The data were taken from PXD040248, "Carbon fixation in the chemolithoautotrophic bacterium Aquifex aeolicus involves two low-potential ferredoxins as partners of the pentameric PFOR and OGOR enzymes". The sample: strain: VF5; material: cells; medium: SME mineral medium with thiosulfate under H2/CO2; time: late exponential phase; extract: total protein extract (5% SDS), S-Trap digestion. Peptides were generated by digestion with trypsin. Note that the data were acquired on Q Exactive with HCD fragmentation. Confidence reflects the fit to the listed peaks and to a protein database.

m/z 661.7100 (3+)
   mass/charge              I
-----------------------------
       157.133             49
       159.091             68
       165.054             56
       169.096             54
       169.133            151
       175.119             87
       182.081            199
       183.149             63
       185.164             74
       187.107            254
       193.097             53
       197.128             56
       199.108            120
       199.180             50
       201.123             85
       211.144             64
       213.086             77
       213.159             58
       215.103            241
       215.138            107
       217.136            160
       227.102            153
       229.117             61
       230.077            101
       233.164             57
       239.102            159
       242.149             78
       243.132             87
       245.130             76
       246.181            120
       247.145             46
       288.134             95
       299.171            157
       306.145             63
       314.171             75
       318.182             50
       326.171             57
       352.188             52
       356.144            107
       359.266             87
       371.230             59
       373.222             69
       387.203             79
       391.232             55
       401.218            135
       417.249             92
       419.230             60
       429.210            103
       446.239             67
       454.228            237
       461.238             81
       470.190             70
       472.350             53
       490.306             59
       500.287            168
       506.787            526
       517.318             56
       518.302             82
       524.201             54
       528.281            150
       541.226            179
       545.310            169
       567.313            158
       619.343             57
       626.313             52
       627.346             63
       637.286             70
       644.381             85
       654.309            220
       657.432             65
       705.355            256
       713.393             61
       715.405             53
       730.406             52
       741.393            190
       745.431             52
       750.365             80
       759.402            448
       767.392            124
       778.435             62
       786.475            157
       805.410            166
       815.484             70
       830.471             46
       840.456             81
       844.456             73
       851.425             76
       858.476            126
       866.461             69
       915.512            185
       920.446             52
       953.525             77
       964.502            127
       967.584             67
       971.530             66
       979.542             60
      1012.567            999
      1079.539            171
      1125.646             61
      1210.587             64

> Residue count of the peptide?
18 residues.

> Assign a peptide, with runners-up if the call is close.
QGLFVVDVLPEENAILVK
Estimated probability: 99%

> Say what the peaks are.
246.181 y2, 359.266 y3, 472.350 y4, 657.432 y6, 786.475 y7, 915.512 y8, 1012.567 y9, 506.787 y9++, 1125.646 y10, 299.171 b3, 446.239 b4, 545.310 b5, 644.381 b6, 759.402 b7, 858.476 b8, 429.210 b4-NH3, 528.281 b5-NH3, 627.346 b6-NH3, 741.393 b7-H2O, 840.456 b8-H2O, 830.471 a8, 314.171 VVD internal, 318.182 GLF internal, 356.144 PEE internal, 417.249 GLFV internal, 461.238 FVVD internal, 470.190 PEEN internal, 541.226 PEENA internal, 654.309 PEENAI internal

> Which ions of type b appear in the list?
b3, b4, b5, b6, b7 and b8.